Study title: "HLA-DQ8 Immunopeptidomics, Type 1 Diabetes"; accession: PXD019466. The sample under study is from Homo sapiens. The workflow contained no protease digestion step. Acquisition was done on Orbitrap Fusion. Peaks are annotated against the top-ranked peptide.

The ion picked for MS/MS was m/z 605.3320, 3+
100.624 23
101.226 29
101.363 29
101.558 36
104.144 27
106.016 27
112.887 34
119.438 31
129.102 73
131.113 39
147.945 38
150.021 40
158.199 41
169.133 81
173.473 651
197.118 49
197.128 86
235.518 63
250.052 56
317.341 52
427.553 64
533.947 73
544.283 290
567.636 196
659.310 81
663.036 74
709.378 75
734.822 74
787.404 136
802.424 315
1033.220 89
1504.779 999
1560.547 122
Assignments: y5 at 544.283; y6 at 659.310; y7 at 787.404; y13²⁺ at 709.378; y14 at 1504.779; y15²⁺ at 802.424; y16³⁺ at 567.636; internal PV-CO at 169.133; internal PV at 197.128
Putative peptide: LPVSEGVFVVKDPNGRT (probable, 90%)
Calculated mass: 1812.9734 Da | Mass error: +0.4 ppm | Protein: Lysosomal alpha-mannosidase (MAN2B1, O00754) | Residues: 528-544 | Order not fixed by the main ion series: E5-V10, P13-T17